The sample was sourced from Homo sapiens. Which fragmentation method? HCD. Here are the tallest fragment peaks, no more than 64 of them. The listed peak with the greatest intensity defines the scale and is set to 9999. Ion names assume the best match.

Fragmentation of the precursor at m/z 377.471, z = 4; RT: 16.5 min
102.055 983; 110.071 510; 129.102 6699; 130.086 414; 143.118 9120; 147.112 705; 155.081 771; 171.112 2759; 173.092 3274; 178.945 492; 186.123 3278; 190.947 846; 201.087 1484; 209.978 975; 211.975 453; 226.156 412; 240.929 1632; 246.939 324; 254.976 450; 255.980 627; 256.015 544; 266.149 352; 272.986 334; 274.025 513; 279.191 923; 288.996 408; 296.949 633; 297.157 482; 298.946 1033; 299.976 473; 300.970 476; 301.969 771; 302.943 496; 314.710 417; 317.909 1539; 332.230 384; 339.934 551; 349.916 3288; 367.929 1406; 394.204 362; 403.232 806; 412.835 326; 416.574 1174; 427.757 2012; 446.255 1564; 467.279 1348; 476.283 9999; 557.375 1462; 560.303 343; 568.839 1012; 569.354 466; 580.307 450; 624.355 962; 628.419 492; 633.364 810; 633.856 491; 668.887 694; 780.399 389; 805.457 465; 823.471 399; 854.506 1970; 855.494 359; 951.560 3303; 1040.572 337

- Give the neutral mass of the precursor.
  1505.855 Da, where the mass equals 4 times (m/z − 1.00728).

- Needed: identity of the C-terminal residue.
  K, that is, lysine.

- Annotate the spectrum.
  [(102.055, "immonium E"), (129.102, "y1-H2O"), (130.086, "y1-NH3"), (143.118, "a2"), (147.112, "y1"), (171.112, "b2"), (173.092, "int. AE-CO"), (186.123, "int. GK"), (201.087, "int. AE"), (226.156, "int. KP"), (279.191, "y5^2"), (314.710, "y6^2"), (332.230, "y3"), (427.757, "y8^2"), (446.255, "y13^3"), (467.279, "y9-H2O^2"), (476.283, "y9^2"), (557.375, "y5"), (568.839, "y11^2"), (580.307, "int. PEAPKG"), (624.355, "y12-H2O^2"), (628.419, "y6"), (633.364, "y12^2"), (668.887, "y13^2"), (854.506, "y8"), (951.560, "y9")]

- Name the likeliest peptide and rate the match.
  AVAEGKPPEAPKGKK
Match probability: 99%

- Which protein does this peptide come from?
  Methionine--tRNA ligase, cytoplasmic (MARS1, P56192), residues 884 to 898.

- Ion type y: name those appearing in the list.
  y1, y3, y5, y6, y8, y9, y11, y12 and y13.

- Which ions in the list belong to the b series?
  b2.